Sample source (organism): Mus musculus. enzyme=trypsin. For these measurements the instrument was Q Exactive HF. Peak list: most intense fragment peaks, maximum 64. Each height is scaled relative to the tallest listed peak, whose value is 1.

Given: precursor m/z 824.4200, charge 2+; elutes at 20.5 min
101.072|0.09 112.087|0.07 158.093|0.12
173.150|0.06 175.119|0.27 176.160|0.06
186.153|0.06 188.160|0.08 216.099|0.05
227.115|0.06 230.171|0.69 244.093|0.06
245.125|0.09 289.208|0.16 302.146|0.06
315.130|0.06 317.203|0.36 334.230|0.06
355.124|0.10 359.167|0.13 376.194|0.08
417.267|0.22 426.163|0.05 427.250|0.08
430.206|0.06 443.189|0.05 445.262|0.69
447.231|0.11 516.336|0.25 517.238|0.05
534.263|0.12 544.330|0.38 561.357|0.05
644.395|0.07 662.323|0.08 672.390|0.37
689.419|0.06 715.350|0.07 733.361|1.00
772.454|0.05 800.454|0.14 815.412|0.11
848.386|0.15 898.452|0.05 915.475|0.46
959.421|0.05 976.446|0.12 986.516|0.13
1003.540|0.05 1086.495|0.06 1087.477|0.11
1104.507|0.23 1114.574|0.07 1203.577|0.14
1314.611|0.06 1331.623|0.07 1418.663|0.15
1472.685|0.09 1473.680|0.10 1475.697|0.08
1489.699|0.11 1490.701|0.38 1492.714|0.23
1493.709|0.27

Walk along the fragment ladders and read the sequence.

The precursor's neutral mass is 1646.825 Da, given m/z 824.4200 and charge 2+.

Series: y; read from: C-terminus; start: water plus a proton (19.018):
y1 175.119: +156.101 = R
y(n) 376.194: +201.075 = a gap that may be N + S (this step gives no order)
y(n) 447.231: +71.037 = A
y(n) 534.263: +87.032 = S
y(n) 662.323: +128.060 = Q
y(n) 733.361: +71.038 = A
y(n) 848.386: +115.025 = D
y(n) 976.446: +128.060 = Q
y(n) 1104.507: +128.061 = Q
y(n) 1203.577: +99.070 = V
y(n) 1331.623: +128.046 = Q
The gap from the last y ion to the whole peptide (MH+) is 316.21, which corresponds to S with the terminal +229.16

b series, N-terminal end first, starting from the mass of a proton (1.007):
b1 317.203: +316.196 = S with the terminal +229.16
b2 445.262: +128.059 = Q
b3 544.330: +99.068 = V
b4 672.390: +128.060 = Q
b5 800.454: +128.064 = Q
b6 915.475: +115.021 = D
b7 986.516: +71.041 = A
b8 1114.574: +128.058 = Q

Sequence with mass gaps: [TMT6plex]-SQVQQDAQSA{201.075}R.

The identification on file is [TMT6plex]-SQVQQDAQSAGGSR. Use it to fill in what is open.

GGS weighs 201.075, for the gap of 201.075.
Total: 1646.818 Da calculated, 1646.825 Da from the precursor.

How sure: 0.99
Fragment assignments: 733.361 is y8, 445.262 is b2, 230.171 is whole tag, 915.475 is b6, 544.330 is b3, 672.390 is b4, 317.203 is b1, 175.119 is y1, 516.336 is a3, 1104.507 is y11, 417.267 is a2, 289.208 is a1, 848.386 is y9, 800.454 is b5, 1203.577 is y12, 359.167 is y4-17, 986.516 is b7, 158.093 is y1-17, 976.446 is y10, 534.263 is y6, 447.231 is y5, 1087.477 is y11-17, 815.412 is parent-18^2, 245.125 is y2-17, 101.072 is imm. Q, 427.250 is b2-18, 376.194 is y4, 662.323 is y7, 1331.623 is y13, 112.087 is imm. R-17, 1114.574 is b8, 644.395 is a4, 715.350 is y8-18, 302.146 is y3-17, 315.130 is QDA internal, 1086.495 is y11-18, 244.093 is QD internal, 1314.611 is y13-17, 430.206 is y5-17, 898.452 is b6-17, 443.189 is QQDA internal, 216.099 is QS internal, 517.238 is y6-17, 959.421 is y10-17, 772.454 is a5